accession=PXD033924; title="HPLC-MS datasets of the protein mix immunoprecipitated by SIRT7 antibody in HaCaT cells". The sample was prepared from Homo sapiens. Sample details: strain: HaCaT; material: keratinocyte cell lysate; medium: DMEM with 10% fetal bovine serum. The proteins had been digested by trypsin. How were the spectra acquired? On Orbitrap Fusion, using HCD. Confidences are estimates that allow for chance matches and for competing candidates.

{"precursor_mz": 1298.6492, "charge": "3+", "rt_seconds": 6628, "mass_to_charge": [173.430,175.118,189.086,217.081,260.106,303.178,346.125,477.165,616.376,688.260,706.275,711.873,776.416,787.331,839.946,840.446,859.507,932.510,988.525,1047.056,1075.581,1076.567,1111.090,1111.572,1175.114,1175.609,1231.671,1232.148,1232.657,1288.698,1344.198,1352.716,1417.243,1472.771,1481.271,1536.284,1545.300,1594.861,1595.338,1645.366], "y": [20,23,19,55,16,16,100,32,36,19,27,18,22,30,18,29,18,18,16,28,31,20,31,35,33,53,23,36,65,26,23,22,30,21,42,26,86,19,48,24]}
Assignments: 175.118 (y1) | 189.086 (a2) | 217.081 (b2) | 260.106 (internal MQ) | 303.178 (y2) | 346.125 (b3) | 477.165 (b4) | 616.376 (y5) | 688.260 (b6-H2O) | 706.275 (b6) | 711.873 (y12(2+)) | 776.416 (y13(2+)) | 787.331 (b7-H2O) | 840.446 (y14(2+)) | 859.507 (y7) | 932.510 (y16(2+)) | 988.525 (y8) | 1047.056 (y18(2+)) | 1075.581 (y9) | 1111.572 (y19(2+)) | 1175.609 (y20(2+)) | 1232.148 (y21(2+)) | 1232.657 (y21(2+) iso1) | 1288.698 (y22(2+)) | 1344.198 (y23-NH3(2+)) | 1352.716 (y23(2+)) | 1417.243 (y24(2+)) | 1472.771 (y25-NH3(2+)) | 1481.271 (y25(2+)) | 1536.284 (y26-H2O(2+)) | 1545.300 (y26(2+)) | 1594.861 (y27(2+)) | 1645.366 (y28(2+))
Call: SEEMQTVQQEQLLQETQALQQ[+0.9840]SFLSEKDSLLQR (low); or SEEMQTVQQEQLLQETQALQ[+0.9840]QSFLSEKDSLLQR (very low); or SEEMQTVQQEQLLQETQ[+0.9840]ALQQSFLSEKDSLLQR (very low)
These differ only in where the modification sits.
Neutral mass: 3892.926 Da